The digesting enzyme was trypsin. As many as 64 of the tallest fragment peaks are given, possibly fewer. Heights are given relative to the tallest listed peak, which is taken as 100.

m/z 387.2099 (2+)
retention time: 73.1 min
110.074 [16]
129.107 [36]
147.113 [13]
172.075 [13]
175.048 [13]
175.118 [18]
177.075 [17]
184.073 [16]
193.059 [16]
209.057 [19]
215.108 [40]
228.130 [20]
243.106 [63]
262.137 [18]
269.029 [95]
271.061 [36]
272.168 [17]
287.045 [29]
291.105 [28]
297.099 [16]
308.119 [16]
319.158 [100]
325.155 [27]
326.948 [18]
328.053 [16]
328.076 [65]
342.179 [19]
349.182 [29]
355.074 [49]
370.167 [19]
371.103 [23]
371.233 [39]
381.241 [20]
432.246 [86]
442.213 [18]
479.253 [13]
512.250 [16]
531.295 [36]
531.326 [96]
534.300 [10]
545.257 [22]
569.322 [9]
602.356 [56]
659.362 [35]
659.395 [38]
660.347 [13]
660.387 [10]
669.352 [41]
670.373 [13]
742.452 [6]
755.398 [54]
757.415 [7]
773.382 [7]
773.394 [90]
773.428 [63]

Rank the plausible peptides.
NGAVIGDK, confident, 99%

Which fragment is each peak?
{"147.113": "y1", "262.137": "y2", "319.158": "y3", "432.246": "y4", "602.356": "y6", "659.362": "y7", "243.106": "b3", "342.179": "b4", "325.155": "b4-NH3"}

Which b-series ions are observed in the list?
b3 and b4.

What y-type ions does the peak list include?
y1, y2, y3, y4, y6 and y7.

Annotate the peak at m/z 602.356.
Peak at m/z 602.356, assigned y6: the last 6 residues (AVIGDK), charge 1+.

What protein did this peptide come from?
Plasminogen-binding protein PgbB (pgbB, O25534, Helicobacter pylori), residues 57 to 64.